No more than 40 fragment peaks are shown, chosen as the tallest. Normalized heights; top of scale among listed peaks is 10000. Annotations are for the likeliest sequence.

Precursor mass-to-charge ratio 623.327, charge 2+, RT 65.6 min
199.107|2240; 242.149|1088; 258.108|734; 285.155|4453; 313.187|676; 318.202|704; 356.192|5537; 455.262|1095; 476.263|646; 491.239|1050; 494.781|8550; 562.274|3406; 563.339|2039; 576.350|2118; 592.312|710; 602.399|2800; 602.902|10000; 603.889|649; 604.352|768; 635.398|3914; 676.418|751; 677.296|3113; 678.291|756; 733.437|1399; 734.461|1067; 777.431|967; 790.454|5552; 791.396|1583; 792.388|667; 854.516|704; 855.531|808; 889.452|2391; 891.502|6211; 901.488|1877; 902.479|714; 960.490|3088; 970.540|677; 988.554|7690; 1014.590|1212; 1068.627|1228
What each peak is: 676.418 (y5), 733.437 (y6), 790.454 (y7), 891.502 (y8), 988.554 (y9), 494.781 (y9^2), 258.108 (b2), 970.540 (y9-H2O)
Ranking:
  [Carbamyl]-DVPTGGIFQLR, probability 0.90
Chemical formula: C55H88N16O17
Theoretical neutral mass: 1244.6513 Da
Bond coverage: 5 of 10
Protein: Kinesin-like protein KIF13B (KIF13B, Q9NQT8)
Protein positions: 1014-1024
Protein's organism: Homo sapiens
Order not shown by the fragments: D1-V2, I7-R11

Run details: The sample material stems from Homo sapiens. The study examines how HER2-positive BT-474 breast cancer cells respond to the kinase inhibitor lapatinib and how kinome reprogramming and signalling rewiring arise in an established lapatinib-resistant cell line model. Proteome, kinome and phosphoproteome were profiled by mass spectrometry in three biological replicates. Experimental condition: strain: BT-474; material: cultured breast cancer cells; extract: full proteome, hydrophilic strong anion exchange fractionation; fraction: 5. Proteins were cut into peptides with trypsin. Fragmented by HCD.